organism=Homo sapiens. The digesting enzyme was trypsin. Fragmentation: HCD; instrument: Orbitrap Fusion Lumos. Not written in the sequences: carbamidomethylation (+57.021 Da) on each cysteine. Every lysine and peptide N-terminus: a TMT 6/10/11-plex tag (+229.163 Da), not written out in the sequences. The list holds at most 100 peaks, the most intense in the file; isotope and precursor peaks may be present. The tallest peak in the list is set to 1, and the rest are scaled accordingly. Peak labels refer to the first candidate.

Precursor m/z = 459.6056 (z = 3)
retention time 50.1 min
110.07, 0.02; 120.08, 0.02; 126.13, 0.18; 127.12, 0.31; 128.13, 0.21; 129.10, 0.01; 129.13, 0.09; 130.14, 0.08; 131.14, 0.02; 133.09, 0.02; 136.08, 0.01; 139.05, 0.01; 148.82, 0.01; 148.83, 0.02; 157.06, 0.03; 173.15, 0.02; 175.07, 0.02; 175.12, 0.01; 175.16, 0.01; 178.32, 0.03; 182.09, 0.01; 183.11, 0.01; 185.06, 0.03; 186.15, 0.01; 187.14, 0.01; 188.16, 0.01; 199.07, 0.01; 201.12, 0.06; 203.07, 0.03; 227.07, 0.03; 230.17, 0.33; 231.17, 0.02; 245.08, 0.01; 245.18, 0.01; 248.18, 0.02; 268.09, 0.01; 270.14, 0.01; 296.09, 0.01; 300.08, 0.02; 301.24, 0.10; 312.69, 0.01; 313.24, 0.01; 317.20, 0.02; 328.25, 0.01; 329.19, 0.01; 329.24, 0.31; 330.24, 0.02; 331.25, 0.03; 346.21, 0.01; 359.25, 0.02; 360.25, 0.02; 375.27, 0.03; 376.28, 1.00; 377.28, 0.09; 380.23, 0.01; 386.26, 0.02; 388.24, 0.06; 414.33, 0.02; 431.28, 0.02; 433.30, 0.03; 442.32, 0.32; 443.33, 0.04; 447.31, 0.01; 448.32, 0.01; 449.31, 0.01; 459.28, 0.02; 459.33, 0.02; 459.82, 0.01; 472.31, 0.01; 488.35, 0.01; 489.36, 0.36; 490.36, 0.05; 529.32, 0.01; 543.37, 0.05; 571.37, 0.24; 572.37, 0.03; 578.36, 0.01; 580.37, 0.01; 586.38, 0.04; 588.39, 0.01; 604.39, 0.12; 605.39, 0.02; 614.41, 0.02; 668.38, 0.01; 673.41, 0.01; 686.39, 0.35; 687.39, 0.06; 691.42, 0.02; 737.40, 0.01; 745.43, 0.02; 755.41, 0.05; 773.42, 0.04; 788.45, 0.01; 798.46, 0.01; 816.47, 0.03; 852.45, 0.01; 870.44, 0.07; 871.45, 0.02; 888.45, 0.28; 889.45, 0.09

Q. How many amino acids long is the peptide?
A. The peptide has 8 residues.

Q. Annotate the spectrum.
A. y1 (376.28), y2 (489.36), y2^2+ (245.18), y3 (604.39), y4 (691.42), b1 (329.24), b2 (442.32), b3 (571.37), b4 (686.39), b5 (773.42), b6 (888.45), y1-NH3 (359.25), y3-H2O (586.38), y4-H2O (673.41), b4-H2O (668.38), b5-H2O (755.41), b6-H2O (870.44), a1 (301.24), a2 (414.33), a3 (543.37), a5 (745.43), internal DS-CO (175.07), internal DS-H2O (185.06), internal DS (203.07), internal ED-H2O (227.07), internal ED (245.08), cleaved tag (230.17), reporter (126.13), reporter (127.12), reporter (128.13), reporter (129.13), reporter (130.14), reporter (131.14), cleaved tag isotope (231.17), b1 isotope (330.24), y1 isotope (377.28), b2 isotope (443.33), y2 isotope (490.36), b3 isotope (572.37), y3 isotope (605.39), b4 isotope (687.39), b6 isotope (889.45)

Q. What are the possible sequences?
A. VLEDSDLK
Certainty: near certain, 99%